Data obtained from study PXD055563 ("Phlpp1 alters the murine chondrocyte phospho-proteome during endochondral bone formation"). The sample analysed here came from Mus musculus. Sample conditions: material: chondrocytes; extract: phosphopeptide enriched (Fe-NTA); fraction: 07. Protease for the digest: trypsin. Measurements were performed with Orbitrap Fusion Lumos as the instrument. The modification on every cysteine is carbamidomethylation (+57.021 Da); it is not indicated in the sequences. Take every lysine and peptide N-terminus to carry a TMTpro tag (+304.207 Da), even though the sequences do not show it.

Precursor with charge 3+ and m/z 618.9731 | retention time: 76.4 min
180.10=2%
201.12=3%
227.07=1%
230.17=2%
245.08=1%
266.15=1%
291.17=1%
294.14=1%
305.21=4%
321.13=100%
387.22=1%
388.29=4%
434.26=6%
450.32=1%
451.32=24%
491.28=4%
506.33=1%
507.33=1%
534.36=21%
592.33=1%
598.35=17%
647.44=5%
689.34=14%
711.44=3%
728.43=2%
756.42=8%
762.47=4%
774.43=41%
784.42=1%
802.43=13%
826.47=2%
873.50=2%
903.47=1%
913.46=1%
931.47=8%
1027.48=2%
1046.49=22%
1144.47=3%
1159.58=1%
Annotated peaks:
y2-NH3^2	291.17
intact tag	305.21
b1	434.26
y1	451.32
b2	491.28
y2-CH4SO	534.36
a3	592.33
y2	598.35
y3-CH4SO	647.44
b4-H3PO4	689.34
y3	711.44
y4-CH4SO	762.47
b5-H3PO4	802.43
y4	826.47
b6-H3PO4	931.47
b7-H3PO4	1046.49
b7	1144.47
b8-H3PO4	1159.58
Proposed peptide: EGES[Phospho]LEDLM[Oxidation]K (prob. 99%)
Modified residues: phosphorylation on S4 and oxidation on M9
Molecular formula: C63[13C]14H130N13[15N]4O30PS
Calculated mass: 1853.8979 Da
Mass error: -0.2 ppm
Backbone bonds with an ion: 6 of 9
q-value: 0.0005
Neutral mass: 1853.897 Da
Order not fixed by the main ion series: E3-E6